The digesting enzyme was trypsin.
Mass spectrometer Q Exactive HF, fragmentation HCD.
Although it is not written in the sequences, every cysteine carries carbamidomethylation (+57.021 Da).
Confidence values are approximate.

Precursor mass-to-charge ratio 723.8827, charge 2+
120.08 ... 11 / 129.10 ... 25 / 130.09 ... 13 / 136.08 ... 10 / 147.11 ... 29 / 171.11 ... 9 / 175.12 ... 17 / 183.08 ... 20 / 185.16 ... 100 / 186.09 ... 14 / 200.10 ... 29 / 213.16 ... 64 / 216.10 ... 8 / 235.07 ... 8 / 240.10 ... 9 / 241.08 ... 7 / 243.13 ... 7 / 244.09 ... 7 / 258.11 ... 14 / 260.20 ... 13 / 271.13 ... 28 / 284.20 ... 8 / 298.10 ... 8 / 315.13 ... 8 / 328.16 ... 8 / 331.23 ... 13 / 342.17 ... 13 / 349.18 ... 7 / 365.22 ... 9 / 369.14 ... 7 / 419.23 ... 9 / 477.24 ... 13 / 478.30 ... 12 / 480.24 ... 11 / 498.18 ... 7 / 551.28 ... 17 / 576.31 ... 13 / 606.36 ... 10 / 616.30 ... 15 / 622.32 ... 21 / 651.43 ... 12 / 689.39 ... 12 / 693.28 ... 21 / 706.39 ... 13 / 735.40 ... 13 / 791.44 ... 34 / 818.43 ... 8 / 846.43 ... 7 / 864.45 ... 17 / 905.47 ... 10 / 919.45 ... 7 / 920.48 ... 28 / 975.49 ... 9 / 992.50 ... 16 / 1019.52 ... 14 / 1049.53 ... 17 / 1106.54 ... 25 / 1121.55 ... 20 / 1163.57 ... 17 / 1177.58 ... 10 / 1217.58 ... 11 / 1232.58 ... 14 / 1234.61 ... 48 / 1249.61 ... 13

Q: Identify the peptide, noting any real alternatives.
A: IVANEEGQQFALK, 99%

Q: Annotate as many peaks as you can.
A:
120.08,immonium F
129.10,y1-H2O
130.09,y1-NH3
147.11,y1
171.11,internal VA
185.16,a2
186.09,internal AN
213.16,b2
216.10,internal NE-CO
244.09,internal NE
260.20,y2
284.20,b3
315.13,internal ANE
331.23,y3
478.30,y4
606.36,y5
791.44,y7
920.48,y8
1049.53,y9
1163.57,y10
1217.58,y11-NH3
1234.61,y11

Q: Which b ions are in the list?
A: b2 and b3.

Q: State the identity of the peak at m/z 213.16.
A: The peak at m/z 213.16 is the ion b2, which here means the first 2 residues (IV), charge 1+.

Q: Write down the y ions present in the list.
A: y1, y2, y3, y4, y5, y7, y8, y9, y10 and y11.

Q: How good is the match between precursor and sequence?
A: The m/z calculates to 723.8830, so the error is -0.4 ppm.